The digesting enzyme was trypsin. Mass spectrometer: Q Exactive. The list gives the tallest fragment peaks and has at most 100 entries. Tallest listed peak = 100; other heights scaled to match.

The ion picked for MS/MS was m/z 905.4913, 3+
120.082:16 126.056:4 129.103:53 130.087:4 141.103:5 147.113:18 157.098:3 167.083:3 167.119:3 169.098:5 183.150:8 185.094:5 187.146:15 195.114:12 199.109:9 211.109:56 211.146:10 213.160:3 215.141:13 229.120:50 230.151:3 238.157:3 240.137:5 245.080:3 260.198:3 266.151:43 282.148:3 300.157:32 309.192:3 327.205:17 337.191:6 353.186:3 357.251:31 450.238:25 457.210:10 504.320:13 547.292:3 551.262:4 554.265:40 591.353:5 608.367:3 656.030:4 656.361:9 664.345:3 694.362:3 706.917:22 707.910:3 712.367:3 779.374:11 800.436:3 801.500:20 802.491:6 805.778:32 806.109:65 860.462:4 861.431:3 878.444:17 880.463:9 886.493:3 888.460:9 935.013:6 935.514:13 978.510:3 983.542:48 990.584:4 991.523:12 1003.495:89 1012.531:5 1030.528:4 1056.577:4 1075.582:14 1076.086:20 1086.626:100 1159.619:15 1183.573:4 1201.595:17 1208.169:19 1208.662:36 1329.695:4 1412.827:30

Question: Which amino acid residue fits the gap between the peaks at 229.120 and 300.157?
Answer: For a gap of 71.037, the match is alanine (A), with residue mass 71.037.

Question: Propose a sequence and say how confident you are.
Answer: (+42.01)-SVAPPAPSPPPFDPTKPSTPISFPIK (confident, 99%)

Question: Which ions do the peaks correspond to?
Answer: [(147.113, "y1"), (260.198, "y2"), (357.251, "y3"), (504.320, "y4"), (591.353, "y5"), (801.500, "y7"), (1086.626, "y10"), (1412.827, "y13"), (706.917, "y13(2+)"), (886.493, "y16(2+)"), (935.013, "y17(2+)"), (983.542, "y18(2+)"), (1075.582, "y20(2+)"), (1159.619, "y22(2+)"), (1208.169, "y23(2+)"), (805.778, "y23(3+)"), (229.120, "b2"), (300.157, "b3"), (129.103, "y1-18"), (130.087, "y1-17"), (211.109, "b2-18"), (282.148, "b3-18"), (547.292, "b6-18"), (141.103, "internal AP-28"), (157.098, "internal PS-28"), (167.083, "internal PS-18"), (167.119, "internal PP-28"), (169.098, "internal AP"), (183.150, "internal PI-28"), (185.094, "internal PS"), (195.114, "internal PP"), (199.109, "internal PT"), (211.146, "internal PI"), (230.151, "internal TK"), (266.151, "internal APP"), (309.192, "internal PTK-18"), (327.205, "internal PTK"), (337.191, "internal APPA"), (353.186, "internal PAPS"), (450.238, "internal PPAPS"), (457.210, "internal PPFD"), (554.265, "internal PPPFD"), (120.082, "immonium F"), (806.109, "y23(3+) M+1"), (1076.086, "y20(2+) M+1"), (1208.662, "y23(2+) M+1")]